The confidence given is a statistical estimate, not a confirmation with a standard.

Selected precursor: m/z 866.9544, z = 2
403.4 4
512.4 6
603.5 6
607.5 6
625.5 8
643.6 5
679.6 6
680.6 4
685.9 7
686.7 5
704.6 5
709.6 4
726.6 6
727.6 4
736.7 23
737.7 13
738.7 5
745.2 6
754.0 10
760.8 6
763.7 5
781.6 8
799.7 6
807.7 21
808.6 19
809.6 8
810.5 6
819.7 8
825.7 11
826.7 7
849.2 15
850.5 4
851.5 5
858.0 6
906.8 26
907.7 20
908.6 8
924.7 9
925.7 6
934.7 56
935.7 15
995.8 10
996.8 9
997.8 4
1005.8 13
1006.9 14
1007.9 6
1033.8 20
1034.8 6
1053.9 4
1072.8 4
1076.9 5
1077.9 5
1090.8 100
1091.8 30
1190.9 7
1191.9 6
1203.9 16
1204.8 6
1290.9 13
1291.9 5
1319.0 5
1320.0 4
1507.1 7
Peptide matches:
1. ILSESIGVDDTSLEVR: secure
Modifications: none
Precursor mass error: +3.0 ppm
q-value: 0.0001
Observed mass: 1731.894 Da
Assigned peaks:
- y10, 1090.8
- y8, 934.7
- y10 13C, 1091.8
- y9, 1033.8
- y11, 1203.9
- y8 13C, 935.7
- y12, 1290.9
- y14^2, 754.0
- y7, 819.7
- b6-H2O, 625.5
- b8-H2O, 781.6
- y14, 1507.1
- b5-H2O, 512.4
- y9 13C, 1034.8
- y11 13C, 1204.8
- y5, 603.5
- b8, 799.7
- y6, 704.6
- y12 13C, 1291.9
- b6, 643.6
- y3, 403.4
- y10-H2O, 1072.8

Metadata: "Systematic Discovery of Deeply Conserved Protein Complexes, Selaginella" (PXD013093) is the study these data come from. The sample was obtained from Selaginella moellendorffii. Conditions of this sample: run type: fraction series; material: green tissue; extract: native protein extract, size exclusion chromatography; fraction: SEC fraction 26. Proteolysis: trypsin. The peptides were measured on Orbitrap Fusion Lumos. Expect fragment mass errors of up to 0.5 m/z.